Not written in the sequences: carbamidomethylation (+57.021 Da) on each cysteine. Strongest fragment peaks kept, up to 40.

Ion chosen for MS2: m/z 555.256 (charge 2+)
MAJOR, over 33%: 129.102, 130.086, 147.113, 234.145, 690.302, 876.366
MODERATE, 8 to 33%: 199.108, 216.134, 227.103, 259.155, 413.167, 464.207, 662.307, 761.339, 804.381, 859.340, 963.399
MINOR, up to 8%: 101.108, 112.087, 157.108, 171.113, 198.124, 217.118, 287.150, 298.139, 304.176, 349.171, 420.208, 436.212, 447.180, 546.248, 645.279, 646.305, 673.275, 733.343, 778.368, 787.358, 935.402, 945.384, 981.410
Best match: RFCPEADSK - 0.99
Elemental formula: C46H72N14O16S; Monoisotopic mass: 1108.4971 Da; Intensity explained: 90%; Bonds covered: 6 of 8; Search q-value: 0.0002; Protein match: Golgi apparatus protein 1 (Glg1, Q61543); Protein's organism: Mus musculus; Order taken from the database: R1-F2, P4-E5
Ion assignments:
m/z 101.11: K immonium
m/z 112.09: R-NH3 immonium
m/z 129.10: y1-H2O
m/z 130.09: y1-NH3
m/z 147.11: y1
m/z 199.11: internal PE-CO
m/z 216.13: y2-H2O
m/z 217.12: y2-NH3
m/z 227.10: internal PE
m/z 234.15: y2
m/z 287.15: b2-NH3
m/z 298.14: internal PEA
m/z 304.18: b2
m/z 349.17: y3
m/z 413.17: internal PEAD
m/z 420.21: y4
m/z 436.21: a3
m/z 447.18: b3-NH3
m/z 464.21: b3
m/z 546.25: parent-H2O^2+
m/z 646.31: y6
m/z 662.31: a5
m/z 673.28: b5-NH3
m/z 690.30: b5
m/z 733.34: a6
m/z 761.34: b6
m/z 859.34: b7-NH3
m/z 876.37: b7
m/z 935.40: a8
m/z 945.38: b8-H2O
m/z 963.40: b8

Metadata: The sample under study is from Mus musculus. Sample conditions: fraction: SAX fraction pH 11. Enzyme used for proteolysis: trypsin. Fragmentation mode: HCD.